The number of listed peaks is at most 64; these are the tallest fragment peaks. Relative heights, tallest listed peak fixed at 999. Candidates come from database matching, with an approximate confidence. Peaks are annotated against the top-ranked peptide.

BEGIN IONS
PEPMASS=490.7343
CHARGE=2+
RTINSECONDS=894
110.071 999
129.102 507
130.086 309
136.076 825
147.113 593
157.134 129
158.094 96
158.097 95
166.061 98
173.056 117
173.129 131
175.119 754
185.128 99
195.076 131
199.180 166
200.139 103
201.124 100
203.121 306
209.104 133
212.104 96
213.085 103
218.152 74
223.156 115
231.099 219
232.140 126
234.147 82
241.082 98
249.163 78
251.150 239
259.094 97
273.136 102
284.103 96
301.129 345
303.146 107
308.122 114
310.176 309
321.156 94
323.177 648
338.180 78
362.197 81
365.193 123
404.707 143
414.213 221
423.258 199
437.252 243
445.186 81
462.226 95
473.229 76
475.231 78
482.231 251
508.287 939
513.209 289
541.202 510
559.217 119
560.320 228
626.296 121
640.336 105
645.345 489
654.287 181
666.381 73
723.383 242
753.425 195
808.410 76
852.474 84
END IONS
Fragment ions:
* 175.119 = y1 +R
* 338.180 = y2 +Y
* 437.252 = y3 +V
* 508.287 = y4 +A
* 645.345 = y5 +H
* 323.177 = y5++
* 808.410 = y6 +Y
* 404.707 = y6++
* 462.226 = y7++ +N[Deamidated]
* 173.056 = b2 +GN[Deamidated]
* 158.094 = y1-NH3
* 321.156 = y2-NH3
* 308.122 = a3
* 209.104 = internal HA
* 273.136 = internal YH-CO
* 301.129 = internal YH
* 110.071 = imm(H)
* 136.076 = imm(Y)
Top hit: GN[Deamidated]YHAVYR [secure, 98%]
PTMs: deamidation on N2; Chemical formula: C44H61N13O13; Cleavages seen: 7 of 7; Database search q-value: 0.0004

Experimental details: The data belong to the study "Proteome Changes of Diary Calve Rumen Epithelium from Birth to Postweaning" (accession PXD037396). The analysed material came from Bos taurus. Conditions of this sample: strain: Holstein; material: rumen epithelium. Digest: trypsin. Recorded with HCD fragmentation (instrument: Q Exactive HF).